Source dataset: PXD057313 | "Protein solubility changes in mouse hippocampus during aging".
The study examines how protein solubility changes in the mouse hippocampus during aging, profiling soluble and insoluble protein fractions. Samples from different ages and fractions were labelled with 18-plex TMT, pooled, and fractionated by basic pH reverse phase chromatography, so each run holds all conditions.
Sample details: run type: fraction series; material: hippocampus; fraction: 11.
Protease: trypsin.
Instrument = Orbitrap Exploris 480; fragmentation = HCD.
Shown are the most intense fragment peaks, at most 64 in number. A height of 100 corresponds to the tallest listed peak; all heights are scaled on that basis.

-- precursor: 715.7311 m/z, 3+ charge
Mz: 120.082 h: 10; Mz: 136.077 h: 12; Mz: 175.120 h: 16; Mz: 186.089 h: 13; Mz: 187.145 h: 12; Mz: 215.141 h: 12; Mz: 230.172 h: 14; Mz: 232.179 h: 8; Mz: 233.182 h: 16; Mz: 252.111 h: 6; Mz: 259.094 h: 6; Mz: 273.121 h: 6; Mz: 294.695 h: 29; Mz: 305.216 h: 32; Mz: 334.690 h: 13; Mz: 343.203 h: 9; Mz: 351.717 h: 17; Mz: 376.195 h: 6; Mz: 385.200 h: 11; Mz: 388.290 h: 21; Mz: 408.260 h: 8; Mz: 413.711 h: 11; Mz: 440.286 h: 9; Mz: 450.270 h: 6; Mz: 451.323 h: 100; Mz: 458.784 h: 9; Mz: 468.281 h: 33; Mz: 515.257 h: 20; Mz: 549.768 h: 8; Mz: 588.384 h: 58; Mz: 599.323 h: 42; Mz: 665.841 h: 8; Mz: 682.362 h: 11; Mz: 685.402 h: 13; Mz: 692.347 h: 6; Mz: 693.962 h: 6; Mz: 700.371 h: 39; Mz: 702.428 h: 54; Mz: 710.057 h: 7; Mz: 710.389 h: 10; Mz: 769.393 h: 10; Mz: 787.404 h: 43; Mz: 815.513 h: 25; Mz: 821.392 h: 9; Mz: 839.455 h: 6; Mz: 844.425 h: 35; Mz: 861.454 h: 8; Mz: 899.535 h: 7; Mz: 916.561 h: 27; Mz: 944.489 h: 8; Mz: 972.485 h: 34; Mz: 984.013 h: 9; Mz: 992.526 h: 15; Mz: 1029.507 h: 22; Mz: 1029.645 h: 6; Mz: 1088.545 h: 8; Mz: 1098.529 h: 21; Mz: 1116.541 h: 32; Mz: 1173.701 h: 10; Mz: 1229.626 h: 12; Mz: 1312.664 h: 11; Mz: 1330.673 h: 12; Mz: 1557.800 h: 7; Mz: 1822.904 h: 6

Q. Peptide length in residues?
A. 14 residues long.

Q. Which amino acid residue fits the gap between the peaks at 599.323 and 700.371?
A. Measured gap 101.048 versus residue mass 101.048: a match to threonine (T).

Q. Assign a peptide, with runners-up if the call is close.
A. (tmtpro)-YMTSGQGSLTLNHK(tmtpro)
Reliability: secure, 99%

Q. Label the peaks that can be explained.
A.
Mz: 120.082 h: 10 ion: none; Mz: 136.077 h: 12 ion: imm(Y); Mz: 175.120 h: 16 ion: none; Mz: 186.089 h: 13 ion: internal GQ; Mz: 187.145 h: 12 ion: internal LT-CO; Mz: 215.141 h: 12 ion: internal LT; Mz: 230.172 h: 14 ion: none; Mz: 232.179 h: 8 ion: none; Mz: 233.182 h: 16 ion: none; Mz: 252.111 h: 6 ion: internal NH; Mz: 259.094 h: 6 ion: none; Mz: 273.121 h: 6 ion: internal SGQ; Mz: 294.695 h: 29 ion: y2 2+; Mz: 305.216 h: 32 ion: whole tag; Mz: 334.690 h: 13 ion: none; Mz: 343.203 h: 9 ion: y3-NH3 2+; Mz: 351.717 h: 17 ion: y3 2+; Mz: 376.195 h: 6 ion: none; Mz: 385.200 h: 11 ion: none; Mz: 388.290 h: 21 ion: none; Mz: 408.260 h: 8 ion: y4 2+; Mz: 413.711 h: 11 ion: none; Mz: 440.286 h: 9 ion: a1; Mz: 450.270 h: 6 ion: y5-NH3 2+; Mz: 451.323 h: 100 ion: y1; Mz: 458.784 h: 9 ion: y5 2+; Mz: 468.281 h: 33 ion: b1; Mz: 515.257 h: 20 ion: none; Mz: 549.768 h: 8 ion: none; Mz: 588.384 h: 58 ion: y2; Mz: 599.323 h: 42 ion: b2; Mz: 665.841 h: 8 ion: none; Mz: 682.362 h: 11 ion: b3-H2O; Mz: 685.402 h: 13 ion: y3-NH3; Mz: 692.347 h: 6 ion: none; Mz: 693.962 h: 6 ion: none; Mz: 700.371 h: 39 ion: b3; Mz: 702.428 h: 54 ion: y3; Mz: 710.057 h: 7 ion: prec-NH3 3+; Mz: 710.389 h: 10 ion: prec-NH3 3+ 13C; Mz: 769.393 h: 10 ion: b4-H2O; Mz: 787.404 h: 43 ion: b4; Mz: 815.513 h: 25 ion: y4; Mz: 821.392 h: 9 ion: none; Mz: 839.455 h: 6 ion: y13 2+; Mz: 844.425 h: 35 ion: b5; Mz: 861.454 h: 8 ion: none; Mz: 899.535 h: 7 ion: y5-NH3; Mz: 916.561 h: 27 ion: y5; Mz: 944.489 h: 8 ion: a6; Mz: 972.485 h: 34 ion: b6; Mz: 984.013 h: 9 ion: none; Mz: 992.526 h: 15 ion: none; Mz: 1029.507 h: 22 ion: b7; Mz: 1029.645 h: 6 ion: y6; Mz: 1088.545 h: 8 ion: a8; Mz: 1098.529 h: 21 ion: b8-H2O; Mz: 1116.541 h: 32 ion: b8; Mz: 1173.701 h: 10 ion: y8; Mz: 1229.626 h: 12 ion: b9; Mz: 1312.664 h: 11 ion: b10-H2O; Mz: 1330.673 h: 12 ion: b10; Mz: 1557.800 h: 7 ion: b12; Mz: 1822.904 h: 6 ion: none

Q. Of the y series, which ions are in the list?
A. y1, y2, y3, y4, y5, y6, y8 and y13.

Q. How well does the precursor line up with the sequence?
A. The mass error is +7.9 ppm, as the calculated m/z is 715.7254.